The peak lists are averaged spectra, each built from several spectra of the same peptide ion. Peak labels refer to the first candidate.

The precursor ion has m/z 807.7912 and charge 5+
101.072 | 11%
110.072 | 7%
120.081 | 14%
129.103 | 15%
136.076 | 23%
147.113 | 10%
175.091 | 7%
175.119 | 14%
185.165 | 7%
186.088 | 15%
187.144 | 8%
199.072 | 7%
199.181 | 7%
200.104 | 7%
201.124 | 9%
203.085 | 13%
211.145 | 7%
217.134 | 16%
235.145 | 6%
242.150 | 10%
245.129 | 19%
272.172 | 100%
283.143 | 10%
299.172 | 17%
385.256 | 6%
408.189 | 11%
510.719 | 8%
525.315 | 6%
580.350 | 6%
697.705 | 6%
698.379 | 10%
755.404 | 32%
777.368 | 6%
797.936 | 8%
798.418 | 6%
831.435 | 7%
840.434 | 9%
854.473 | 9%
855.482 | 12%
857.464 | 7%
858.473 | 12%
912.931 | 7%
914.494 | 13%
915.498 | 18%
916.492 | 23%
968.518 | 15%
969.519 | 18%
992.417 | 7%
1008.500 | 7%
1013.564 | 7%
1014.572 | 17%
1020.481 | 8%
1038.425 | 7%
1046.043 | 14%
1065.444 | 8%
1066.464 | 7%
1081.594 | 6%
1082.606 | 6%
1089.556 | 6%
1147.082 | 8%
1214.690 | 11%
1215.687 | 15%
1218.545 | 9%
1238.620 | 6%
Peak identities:
mz,ion
101.07,imm. Q
110.07,imm. H
120.08,imm. F
136.08,imm. Y
175.12,y1
697.71,y19^3
840.43,y7
1038.43,b11
1046.04,y19^2
1089.56,y20^2
1238.62,y11
Peptide: YPTAGSSSASEAQPFYVNSPYGITLAHNGNLTNAHELR
Chance of being right: 0.60

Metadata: Sample source (organism): Escherichia coli. The method of fragmentation was HCD.